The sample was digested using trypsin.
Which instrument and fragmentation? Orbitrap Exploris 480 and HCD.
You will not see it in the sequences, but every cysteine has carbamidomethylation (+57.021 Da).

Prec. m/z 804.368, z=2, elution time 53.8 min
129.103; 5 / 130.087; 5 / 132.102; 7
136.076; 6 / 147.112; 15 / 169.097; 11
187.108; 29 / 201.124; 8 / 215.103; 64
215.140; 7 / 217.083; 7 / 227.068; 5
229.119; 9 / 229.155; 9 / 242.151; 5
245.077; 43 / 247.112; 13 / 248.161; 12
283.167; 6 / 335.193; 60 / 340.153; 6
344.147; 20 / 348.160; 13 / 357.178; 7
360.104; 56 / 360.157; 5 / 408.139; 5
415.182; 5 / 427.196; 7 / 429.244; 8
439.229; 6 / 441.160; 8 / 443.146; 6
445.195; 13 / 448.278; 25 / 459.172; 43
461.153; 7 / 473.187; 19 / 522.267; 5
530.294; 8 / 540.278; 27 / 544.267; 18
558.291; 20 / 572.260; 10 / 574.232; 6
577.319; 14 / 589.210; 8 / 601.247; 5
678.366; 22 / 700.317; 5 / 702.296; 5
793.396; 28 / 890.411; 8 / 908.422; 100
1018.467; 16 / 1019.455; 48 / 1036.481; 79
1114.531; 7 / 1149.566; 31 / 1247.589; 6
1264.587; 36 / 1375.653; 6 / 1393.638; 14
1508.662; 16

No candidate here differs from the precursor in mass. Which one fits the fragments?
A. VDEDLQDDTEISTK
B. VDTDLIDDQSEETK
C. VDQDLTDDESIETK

(A)
Matched b and y ions by option: 18 for A, 6 for B and 6 for C.

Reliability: high
Assigned peaks: 908.422: y8 | 1036.481: y9 | 215.103: b2 | 335.193: y3 | 360.104: internal DED | 1019.455: y9-NH3 | 459.172: b4 | 245.077: internal DE | 1264.587: y11 | 1149.566: y10 | 187.108: a2 | 793.396: y7 | 448.278: y4 | 678.366: y6 | 344.147: b3 | 473.187: internal DEDL | 1018.467: y9-H2O | 1508.662: y13 | 147.112: y1 | 1393.638: y12 | 577.319: y5 | 248.161: y2 | 572.260: b5 | 229.119: internal DL | 441.160: b4-H2O | 201.124: internal IS | 890.411: y8-H2O | 461.153: internal DDTE | 217.083: internal DT | 357.178: internal DLQ | 129.103: y1-H2O | 242.151: internal LQ | 227.068: internal DE-H2O | 130.087: y1-NH3 | 700.317: b6